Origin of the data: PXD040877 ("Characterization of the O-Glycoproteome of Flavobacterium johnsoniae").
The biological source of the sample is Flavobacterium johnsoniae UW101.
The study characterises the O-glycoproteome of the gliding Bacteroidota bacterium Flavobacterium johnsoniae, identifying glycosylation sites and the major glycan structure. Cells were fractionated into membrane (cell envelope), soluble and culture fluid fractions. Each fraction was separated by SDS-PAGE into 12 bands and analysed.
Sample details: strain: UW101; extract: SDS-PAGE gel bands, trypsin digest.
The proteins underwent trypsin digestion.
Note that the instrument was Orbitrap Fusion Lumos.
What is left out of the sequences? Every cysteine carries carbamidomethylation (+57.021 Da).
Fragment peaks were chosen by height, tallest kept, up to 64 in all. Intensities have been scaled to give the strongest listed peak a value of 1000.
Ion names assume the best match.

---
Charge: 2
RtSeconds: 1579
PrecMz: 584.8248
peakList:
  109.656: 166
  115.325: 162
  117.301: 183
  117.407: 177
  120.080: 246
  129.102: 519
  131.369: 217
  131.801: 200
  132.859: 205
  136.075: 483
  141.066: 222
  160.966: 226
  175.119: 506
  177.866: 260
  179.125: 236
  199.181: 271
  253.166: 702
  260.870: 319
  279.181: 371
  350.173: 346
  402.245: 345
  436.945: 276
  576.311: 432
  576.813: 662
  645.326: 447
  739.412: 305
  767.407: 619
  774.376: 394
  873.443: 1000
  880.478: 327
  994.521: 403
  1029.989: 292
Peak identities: y1 +R 175.119; y3 +IN 402.245; y5 +NE 645.326; y6 +E 774.376; y7 +V 873.443; b6 767.407; b7 +I 880.478; b8 +N 994.521; b2-NH3 279.181; a6 739.412; parent-NH3++ 576.311
Interpretation: [+26.0157]-IRVENEINR, 80%
Neutral mass: 1167.635 Da